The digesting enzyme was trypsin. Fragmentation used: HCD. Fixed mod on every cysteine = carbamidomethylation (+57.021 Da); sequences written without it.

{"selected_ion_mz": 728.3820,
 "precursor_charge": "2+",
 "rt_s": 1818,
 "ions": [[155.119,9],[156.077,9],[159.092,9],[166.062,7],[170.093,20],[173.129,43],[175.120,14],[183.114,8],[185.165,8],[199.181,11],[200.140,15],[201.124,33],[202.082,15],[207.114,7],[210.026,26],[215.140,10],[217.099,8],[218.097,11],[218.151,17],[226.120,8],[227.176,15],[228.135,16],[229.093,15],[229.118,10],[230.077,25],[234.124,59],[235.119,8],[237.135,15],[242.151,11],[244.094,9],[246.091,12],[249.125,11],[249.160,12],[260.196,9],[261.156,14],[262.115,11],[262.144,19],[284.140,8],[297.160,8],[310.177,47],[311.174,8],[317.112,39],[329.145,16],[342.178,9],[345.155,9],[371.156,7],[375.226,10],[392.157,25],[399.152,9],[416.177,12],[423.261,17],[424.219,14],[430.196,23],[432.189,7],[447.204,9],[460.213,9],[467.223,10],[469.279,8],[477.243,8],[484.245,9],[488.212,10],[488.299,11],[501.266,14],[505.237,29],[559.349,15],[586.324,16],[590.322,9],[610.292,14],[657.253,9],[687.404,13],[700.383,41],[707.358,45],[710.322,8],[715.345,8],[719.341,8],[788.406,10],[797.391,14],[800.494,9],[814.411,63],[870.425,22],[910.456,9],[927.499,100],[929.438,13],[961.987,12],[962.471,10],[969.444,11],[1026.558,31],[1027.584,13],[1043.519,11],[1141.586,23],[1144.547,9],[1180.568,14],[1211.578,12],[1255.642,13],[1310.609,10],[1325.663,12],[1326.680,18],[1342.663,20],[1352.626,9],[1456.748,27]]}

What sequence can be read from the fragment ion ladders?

The precursor ion at m/z 728.3820 carries charge 2+, so its neutral mass is 1454.749 Da.

y series from the C-terminal end, starting value H2O + H+ (19.018):
y2 310.177: +291.159 = a gap, perhaps K + Y
y3 423.261: +113.084 = L/I
y4 586.324: +163.063 = Y
y6 814.411: +228.087 = a gap, perhaps M + P, or N + N
y7 927.499: +113.088 = L/I
y8 1026.558: +99.059 = V
y9 1141.586: +115.028 = D
y10 1255.642: +114.056 = N
y11 1342.663: +87.021 = S
From the end of the y ladder to the whole peptide (MH+): 113.09 = L/I

b ladder, read from the N-terminal end, beginning with a proton (1.007):
b2 201.124: +200.117 = a gap, perhaps L/I + S, or T + V
b4 430.196: +229.072 = a gap, perhaps D + N
b ion 870.425: +440.229 = unidentified residues

Reading, N- to C-terminus: LSNDVL<228.087>YL<291.159> (unresolved stretches are given as masses). Any L could be I.

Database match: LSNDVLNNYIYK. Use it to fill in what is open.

Gap 228.087 -> NN (228.086)
Gap 291.159 -> YK (291.158)
Its calculated mass is 1454.741 Da, and the precursor gives 1454.749.

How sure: 0.99
Assigned peaks:
  173.13 a2
  183.11 b2-H2O
  201.12 b2
  297.16 b3-H2O
  310.18 y2
  317.11 int SND
  329.15 int NDV
  342.18 int LNN
  392.16 int NNY
  416.18 int SNDV
  423.26 y3
  430.20 b4
  586.32 y4
  797.39 y6-NH3
  814.41 y6
  870.43 b8
  910.46 y7-NH3
  927.50 y7
  1026.56 y8
  1141.59 y9
  1255.64 y10
  1325.66 y11-NH3
  1342.66 y11
Probably co-isolated: NFTEVHPDYGSHIQALLDK, 3+, precursor 728.70. Ions: y3 375.23, y5 559.35, y6 687.40, y7 800.49, y13 1456.75